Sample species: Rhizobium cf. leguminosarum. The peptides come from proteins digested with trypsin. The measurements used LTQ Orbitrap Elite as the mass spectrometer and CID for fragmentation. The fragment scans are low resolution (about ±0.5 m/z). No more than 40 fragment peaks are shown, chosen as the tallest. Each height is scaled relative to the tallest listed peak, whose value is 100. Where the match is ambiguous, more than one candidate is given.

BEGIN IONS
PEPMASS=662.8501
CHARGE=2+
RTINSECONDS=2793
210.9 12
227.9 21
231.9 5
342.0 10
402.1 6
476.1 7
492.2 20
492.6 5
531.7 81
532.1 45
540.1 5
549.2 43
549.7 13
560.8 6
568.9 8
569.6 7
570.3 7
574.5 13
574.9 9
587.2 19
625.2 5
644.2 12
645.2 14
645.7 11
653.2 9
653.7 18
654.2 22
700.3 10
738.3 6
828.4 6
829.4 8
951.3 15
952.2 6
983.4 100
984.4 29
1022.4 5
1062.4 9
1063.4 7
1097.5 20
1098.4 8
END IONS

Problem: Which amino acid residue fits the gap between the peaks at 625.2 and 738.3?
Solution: Observed difference: 113.1. Matching residue: leucine or isoleucine (L/I). Residue mass: 113.1.

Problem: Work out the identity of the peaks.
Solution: 210.9 = b2-NH3; 227.9 = b2; 231.9 = y2; 342.0 = b3; 402.1 = y4; 492.2 = y10++; 549.2 = y11++; 570.3 = y6-NH3; 587.2 = y6; 625.2 = b6; 653.7 = prec-H2O++; 700.3 = y7; 738.3 = b7; 829.4 = y8; 983.4 = y10; 984.4 = y10 isotope; 1022.4 = b10; 1097.5 = y11; 1098.4 = y11 isotope

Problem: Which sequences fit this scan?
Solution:
1) NLNPGELGQVAGR - confident

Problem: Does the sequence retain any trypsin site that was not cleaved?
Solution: No missed cleavages.

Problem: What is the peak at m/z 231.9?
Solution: The peak at m/z 231.9 comes from y2, that is, the last 2 residues (GR), charge 1+.

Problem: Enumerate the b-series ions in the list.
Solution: b2, b3, b6, b7 and b10.